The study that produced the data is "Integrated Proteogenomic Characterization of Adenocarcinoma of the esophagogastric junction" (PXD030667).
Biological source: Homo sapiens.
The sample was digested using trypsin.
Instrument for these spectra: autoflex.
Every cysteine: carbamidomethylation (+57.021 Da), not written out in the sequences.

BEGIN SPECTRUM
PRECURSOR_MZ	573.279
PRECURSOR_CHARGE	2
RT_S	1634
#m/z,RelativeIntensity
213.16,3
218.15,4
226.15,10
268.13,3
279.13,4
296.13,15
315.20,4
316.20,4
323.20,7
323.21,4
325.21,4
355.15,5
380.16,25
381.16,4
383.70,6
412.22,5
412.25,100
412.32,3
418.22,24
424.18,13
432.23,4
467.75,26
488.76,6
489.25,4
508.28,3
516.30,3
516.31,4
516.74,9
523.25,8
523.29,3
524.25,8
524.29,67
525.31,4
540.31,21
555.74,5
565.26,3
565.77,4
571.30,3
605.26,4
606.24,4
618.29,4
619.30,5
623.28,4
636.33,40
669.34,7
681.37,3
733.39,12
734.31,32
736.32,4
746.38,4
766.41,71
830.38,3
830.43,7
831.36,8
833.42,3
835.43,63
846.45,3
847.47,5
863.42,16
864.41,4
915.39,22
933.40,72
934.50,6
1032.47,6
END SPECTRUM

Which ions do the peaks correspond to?
213.16 = b2; 226.15 = int(PK); 315.20 = y3; 380.16 = b3; 383.70 = y7²⁺; 412.25 = y4; 418.22 = y8-H3PO4²⁺; 467.75 = y9-H3PO4²⁺; 508.28 = b5-H3PO4; 516.74 = y9²⁺; 523.29 = y5-NH3; 524.29 = parent-H3PO4²⁺; 540.31 = y5; 606.24 = b5; 636.33 = b6-H3PO4; 669.34 = y6; 733.39 = b7-H3PO4; 734.31 = b6; 766.41 = y7; 830.43 = b8-H3PO4; 831.36 = b7; 835.43 = y8-H3PO4; 915.39 = y8-H2O; 933.40 = y8; 934.50 = y9-H3PO4; 1032.47 = y9

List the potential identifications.
LVS[Phospho]PEQPPKA - 0.99

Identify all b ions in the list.
b2, b3, b5, b6 and b7.

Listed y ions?
y3, y4, y5, y6, y7, y8 and y9.

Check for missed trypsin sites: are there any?
Missed cleavages: 1; C-terminal to K9.

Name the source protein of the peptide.
Band 4.1-like protein 2 (EPB41L2, O43491), residues 497 to 506.